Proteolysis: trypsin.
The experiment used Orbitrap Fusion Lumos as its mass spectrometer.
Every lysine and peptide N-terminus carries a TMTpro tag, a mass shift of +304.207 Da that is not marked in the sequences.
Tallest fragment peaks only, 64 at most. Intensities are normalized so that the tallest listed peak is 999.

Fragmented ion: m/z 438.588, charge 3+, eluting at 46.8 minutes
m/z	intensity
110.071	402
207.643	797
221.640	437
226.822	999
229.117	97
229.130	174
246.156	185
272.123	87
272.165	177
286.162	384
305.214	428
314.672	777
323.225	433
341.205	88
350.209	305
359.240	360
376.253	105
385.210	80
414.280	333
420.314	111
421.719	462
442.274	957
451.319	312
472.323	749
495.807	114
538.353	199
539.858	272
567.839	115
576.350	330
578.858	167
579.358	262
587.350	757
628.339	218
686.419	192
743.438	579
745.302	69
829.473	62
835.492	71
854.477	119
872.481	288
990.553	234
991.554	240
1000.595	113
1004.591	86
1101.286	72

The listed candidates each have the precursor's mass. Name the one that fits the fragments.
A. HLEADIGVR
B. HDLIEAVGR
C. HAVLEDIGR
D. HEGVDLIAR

Candidate D. The number of matched b and y ions is 3 for A, 3 for B, 3 for C and 13 for D.

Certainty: firm, 99%
Fragment annotation: b1+ 442.274, b3++ 314.672, y5+ 587.350, y4+ 472.323, y7+ 743.438, b5++ 421.719, b1++ 221.640, cleaved tag 305.214, immonium H 110.071, b2++ 286.162, y3+ 359.240, a1+ 414.280, y8+ 872.481, b3+ 628.339, y6+ 686.419, y2+ 246.156, y2-NH3+ 229.130, y8-H2O+ 854.477, DL internal 229.117, GVD internal 272.123, GVDL internal 385.210